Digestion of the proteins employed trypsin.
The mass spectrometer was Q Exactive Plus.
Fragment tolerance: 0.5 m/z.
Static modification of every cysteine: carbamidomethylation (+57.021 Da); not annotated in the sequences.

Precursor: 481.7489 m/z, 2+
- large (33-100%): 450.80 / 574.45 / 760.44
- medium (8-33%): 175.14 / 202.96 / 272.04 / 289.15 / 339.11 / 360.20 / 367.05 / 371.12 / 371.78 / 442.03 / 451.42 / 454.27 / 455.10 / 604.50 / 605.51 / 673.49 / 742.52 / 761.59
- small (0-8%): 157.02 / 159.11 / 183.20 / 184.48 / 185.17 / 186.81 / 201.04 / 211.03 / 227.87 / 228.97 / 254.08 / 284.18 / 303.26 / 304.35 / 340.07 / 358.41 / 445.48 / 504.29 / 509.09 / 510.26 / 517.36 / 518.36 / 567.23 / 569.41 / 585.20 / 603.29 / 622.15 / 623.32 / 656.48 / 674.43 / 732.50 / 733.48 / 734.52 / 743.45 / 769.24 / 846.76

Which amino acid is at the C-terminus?
Arginine, i.e. R.

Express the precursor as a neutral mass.
Computed: 961.483 Da. Method: (m/z − 1.00728) × 2.

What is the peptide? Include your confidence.
1) TTSVDVANR | near certain, 99%

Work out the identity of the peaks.
y1-H2O at 157.02 | y1 or a2 at 175.14 | b2-H2O at 185.17 | b3-H2O at 272.04 | y2 at 289.15 | y3 at 360.20 | b4-H2O at 371.12 | y7-H2O 2+ at 371.78 | b5 at 504.29 | y5 at 574.45 | b6-H2O at 585.20 | b6 at 603.29 | y6 at 673.49 | y7 at 760.44 | y7 13C at 761.59

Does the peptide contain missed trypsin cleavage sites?
No, none.

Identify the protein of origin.
Putative ribosomal RNA large subunit methyltransferase YwbD (ywbD, P39587), residues 246 to 254.

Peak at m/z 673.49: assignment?
m/z 673.49 = y6; the last 6 residues (VDVANR), charge 1+.